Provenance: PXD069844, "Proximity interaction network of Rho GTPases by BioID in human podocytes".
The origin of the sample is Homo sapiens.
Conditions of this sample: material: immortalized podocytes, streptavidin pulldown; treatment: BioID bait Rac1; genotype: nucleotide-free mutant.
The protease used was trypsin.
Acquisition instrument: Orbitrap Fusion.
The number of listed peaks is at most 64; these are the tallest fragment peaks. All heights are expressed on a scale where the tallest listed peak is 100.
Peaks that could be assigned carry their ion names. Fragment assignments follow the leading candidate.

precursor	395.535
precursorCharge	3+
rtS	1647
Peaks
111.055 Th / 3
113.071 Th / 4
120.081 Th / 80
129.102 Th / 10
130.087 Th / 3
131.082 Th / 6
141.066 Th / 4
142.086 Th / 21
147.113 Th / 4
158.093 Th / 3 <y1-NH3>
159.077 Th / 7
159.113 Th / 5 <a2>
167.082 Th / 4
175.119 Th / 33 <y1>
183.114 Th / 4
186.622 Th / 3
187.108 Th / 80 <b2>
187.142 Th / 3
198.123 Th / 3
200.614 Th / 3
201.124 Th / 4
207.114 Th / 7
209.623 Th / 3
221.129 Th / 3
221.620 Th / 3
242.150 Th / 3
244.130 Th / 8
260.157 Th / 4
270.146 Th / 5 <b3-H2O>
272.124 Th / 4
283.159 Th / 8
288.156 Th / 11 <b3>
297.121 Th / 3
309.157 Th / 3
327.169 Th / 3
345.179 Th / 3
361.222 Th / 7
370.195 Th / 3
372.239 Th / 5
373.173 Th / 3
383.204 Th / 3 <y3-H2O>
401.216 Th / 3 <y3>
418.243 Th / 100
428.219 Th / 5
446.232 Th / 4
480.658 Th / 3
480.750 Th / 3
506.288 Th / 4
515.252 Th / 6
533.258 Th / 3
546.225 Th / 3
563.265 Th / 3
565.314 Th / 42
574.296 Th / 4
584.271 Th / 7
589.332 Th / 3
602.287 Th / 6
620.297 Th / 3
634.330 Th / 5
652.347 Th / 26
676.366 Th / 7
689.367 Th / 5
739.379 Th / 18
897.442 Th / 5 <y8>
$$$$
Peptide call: VSTPGVQDPER
Assignment confidence: fairly high, 85%
Formula: C49H81N15O19
Intensity explained: 23%
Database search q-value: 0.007
Organism: Homo sapiens